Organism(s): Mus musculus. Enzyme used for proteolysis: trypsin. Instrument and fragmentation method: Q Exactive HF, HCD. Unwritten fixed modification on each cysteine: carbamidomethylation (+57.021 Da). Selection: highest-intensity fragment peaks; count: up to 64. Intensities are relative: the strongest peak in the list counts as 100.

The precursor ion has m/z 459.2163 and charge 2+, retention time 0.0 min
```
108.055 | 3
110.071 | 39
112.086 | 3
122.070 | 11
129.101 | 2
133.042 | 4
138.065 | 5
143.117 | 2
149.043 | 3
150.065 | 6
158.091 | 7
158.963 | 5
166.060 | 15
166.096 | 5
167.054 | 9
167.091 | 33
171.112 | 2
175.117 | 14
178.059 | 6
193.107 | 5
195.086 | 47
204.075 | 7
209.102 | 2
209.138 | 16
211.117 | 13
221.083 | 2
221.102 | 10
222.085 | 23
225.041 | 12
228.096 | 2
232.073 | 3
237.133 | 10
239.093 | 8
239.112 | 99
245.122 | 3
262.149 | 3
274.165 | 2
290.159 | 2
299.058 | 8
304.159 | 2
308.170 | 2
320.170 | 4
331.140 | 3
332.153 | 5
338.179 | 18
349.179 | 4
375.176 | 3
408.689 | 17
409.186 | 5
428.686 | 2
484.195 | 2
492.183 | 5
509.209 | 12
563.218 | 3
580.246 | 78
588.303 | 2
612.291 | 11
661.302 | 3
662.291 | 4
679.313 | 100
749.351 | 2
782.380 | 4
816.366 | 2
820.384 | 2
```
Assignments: 175.117 y(1) +R | 262.149 y(2) +S | 349.179 y(3) +S | 509.209 y(4) +C | 580.246 y(5) +A | 679.313 y(6) +V | 816.366 y(7) +H | 408.689 y(7) 2+ | 239.112 b(2) +TH | 338.179 b(3) +V | 158.091 y(1)-NH3 | 245.122 y(2)-NH3 | 332.153 y(3)-NH3 | 492.183 y(4)-NH3 | 563.218 y(5)-NH3 | 661.302 y(6)-H2O | 662.291 y(6)-NH3 | 221.102 b(2)-H2O | 320.170 b(3)-H2O | 211.117 a(2) | 143.117 internal VA-CO | 171.112 internal VA | 209.138 internal HV-CO | 232.073 internal AC | 237.133 internal HV | 308.170 internal HVA | 331.140 internal VAC | 110.071 immonium H | 112.086 immonium R-NH3 | 133.042 immonium C(cam)
ID: THVACSSR
Reliability: 0.99
Formula: C35H60N14O13S | Calculated mass: 916.4185 Da | Explained intensity: 65% | Bonds covered: 7 of 7 | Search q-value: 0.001 | Species: Mus musculus | Precursor neutral mass: 916.418 Da | Cleavage: one end was not made by the enzyme | Order taken from the database: none